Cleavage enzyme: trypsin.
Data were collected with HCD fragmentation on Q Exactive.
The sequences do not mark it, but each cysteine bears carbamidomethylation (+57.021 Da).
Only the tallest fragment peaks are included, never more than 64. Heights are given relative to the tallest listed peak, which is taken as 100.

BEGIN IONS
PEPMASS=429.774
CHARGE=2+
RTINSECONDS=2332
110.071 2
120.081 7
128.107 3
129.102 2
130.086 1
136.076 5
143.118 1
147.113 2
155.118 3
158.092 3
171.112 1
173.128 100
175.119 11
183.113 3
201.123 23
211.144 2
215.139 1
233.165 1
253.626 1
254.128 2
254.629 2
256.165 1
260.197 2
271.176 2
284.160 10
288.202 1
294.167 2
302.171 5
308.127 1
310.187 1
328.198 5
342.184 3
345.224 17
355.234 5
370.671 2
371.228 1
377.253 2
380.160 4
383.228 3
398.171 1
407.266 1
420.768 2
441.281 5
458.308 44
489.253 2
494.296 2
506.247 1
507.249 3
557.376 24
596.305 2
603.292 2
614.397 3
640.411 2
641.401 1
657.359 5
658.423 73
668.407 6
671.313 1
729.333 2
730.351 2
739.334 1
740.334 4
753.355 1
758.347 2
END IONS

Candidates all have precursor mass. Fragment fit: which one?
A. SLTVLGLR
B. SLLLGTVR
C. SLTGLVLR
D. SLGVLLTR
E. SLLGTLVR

The answer is A. Matches (b and y ions) = 8 for A, 3 for B, 6 for C, 3 for D and 4 for E.

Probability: 0.99
Explained peaks:
* 143.12 = LG-CO internal
* 158.09 = y1-NH3
* 171.11 = LG internal
* 173.13 = a2
* 175.12 = y1
* 183.11 = b2-H2O
* 201.12 = b2
* 215.14 = LT internal
* 271.18 = y2-NH3
* 284.16 = b3-H2O
* 288.20 = y2
* 302.17 = b3
* 328.20 = y3-NH3
* 345.22 = y3
* 371.23 = TVLG internal
* 377.25 = y7-H2O++
* 383.23 = b4-H2O
* 420.77 = precursor-H2O++
* 441.28 = y4-NH3
* 458.31 = y4
* 557.38 = y5
* 640.41 = y6-H2O
* 641.40 = y6-NH3
* 658.42 = y6